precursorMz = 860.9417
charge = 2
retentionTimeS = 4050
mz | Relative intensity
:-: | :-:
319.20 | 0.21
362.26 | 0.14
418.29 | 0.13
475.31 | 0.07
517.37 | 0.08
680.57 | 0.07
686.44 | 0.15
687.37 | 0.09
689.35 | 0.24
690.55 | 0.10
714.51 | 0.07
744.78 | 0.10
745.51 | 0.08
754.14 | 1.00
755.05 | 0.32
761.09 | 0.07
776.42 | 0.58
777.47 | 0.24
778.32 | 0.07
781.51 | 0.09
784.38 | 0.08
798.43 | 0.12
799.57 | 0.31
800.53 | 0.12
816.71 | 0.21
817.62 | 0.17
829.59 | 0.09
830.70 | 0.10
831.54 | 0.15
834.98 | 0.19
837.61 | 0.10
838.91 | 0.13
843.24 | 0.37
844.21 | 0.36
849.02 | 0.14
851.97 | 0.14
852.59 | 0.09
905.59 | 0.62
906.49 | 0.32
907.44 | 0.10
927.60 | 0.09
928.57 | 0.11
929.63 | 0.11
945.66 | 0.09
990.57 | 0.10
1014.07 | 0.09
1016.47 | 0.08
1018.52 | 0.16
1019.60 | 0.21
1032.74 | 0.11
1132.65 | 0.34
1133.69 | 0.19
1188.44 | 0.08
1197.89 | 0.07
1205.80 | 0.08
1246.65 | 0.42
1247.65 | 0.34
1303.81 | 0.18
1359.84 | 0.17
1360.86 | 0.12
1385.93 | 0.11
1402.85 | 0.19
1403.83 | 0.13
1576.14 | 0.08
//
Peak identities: 319.20 (y3 +GDK), 418.29 (y4 +V), 517.37 (y5 +V), 689.35 (y7 +GD), 776.42 (y8 +S), 905.59 (y9 +E), 1018.52 (y10 +L), 1132.65 (y11 +N), 1246.65 (y12 +N), 1359.84 (y13 +L), 680.57 (y13(2+)), 754.14 (y14(2+) +F), 362.26 (b3 +TLF), 475.31 (b4 +L), 816.71 (b7 +NNL), 945.66 (b8 +E), 1032.74 (b9 +S), 1303.81 (b12 +GDV), 1402.85 (b13 +V), 686.44 (b6-NH3), 798.43 (b7-H2O), 799.57 (b7-NH3), 927.60 (b8-H2O), 928.57 (b8-NH3), 1385.93 (b13-NH3), 851.97 (p-H2O(2+)), 690.55 (y7 iso1), 777.47 (y8 iso1), 800.53 (b7-NH3 iso1), 906.49 (y9 iso1), 1133.69 (y11 iso1), 1247.65 (y12 iso1), 1360.86 (y13 iso1), 1403.83 (b13 iso1)
Ranked matches:
- TLFLNNLESGDVVGDK (prob. 0.99)
Modified residues: none
Molecular formula: C75H121N19O27
Matched intensity: 66%
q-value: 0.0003
Taxon: Clostridioides difficile
Observed mass: 1719.869 Da
Order taken from the database: T1-L2, G10-D11, G14-K16

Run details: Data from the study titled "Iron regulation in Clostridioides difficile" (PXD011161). The sample is from Clostridioides difficile 050-P50-2011. Recorded for this sample: material: cells (cytoplasmic proteome); genotype: wild type; treatment: high iron; dose: 15 µM iron; time: exponential growth phase; medium: Clostridium difficile minimal medium (CDMM). The digesting enzyme was trypsin. Mass spectrometer LTQ Orbitrap Elite, fragmentation CID. Fragments were measured at unit resolution, so match them within 0.5 m/z.